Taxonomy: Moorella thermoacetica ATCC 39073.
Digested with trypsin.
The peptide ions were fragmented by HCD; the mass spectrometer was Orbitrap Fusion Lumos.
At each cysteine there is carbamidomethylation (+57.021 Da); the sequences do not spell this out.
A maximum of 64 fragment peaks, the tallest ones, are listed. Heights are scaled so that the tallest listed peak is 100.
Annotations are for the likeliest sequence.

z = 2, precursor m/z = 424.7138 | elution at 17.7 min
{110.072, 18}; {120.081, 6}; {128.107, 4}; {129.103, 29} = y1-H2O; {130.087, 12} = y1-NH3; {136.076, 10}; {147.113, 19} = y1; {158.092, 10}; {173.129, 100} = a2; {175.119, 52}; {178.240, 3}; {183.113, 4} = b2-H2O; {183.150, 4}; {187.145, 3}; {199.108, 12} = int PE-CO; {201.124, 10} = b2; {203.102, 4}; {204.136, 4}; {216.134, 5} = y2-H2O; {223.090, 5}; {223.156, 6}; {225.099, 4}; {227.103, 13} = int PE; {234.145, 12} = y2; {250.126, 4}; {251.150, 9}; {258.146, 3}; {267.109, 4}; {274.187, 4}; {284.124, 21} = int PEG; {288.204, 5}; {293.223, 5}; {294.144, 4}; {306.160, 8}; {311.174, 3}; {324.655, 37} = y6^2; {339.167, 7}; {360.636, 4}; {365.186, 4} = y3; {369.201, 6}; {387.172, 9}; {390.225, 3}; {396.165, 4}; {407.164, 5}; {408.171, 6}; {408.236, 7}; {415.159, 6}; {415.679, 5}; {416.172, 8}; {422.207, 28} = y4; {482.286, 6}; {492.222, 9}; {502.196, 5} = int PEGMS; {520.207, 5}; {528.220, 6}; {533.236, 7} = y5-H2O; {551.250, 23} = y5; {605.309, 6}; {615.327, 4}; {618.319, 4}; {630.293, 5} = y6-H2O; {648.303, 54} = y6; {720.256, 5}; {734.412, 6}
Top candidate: SIPEGMSK
Estimated probability: 0.99
Other candidates: none close
Modifications: none
Molecular formula: C35H61N9O13S
Share of listed intensity explained: 57%
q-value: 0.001
Precursor neutral mass: 847.413 Da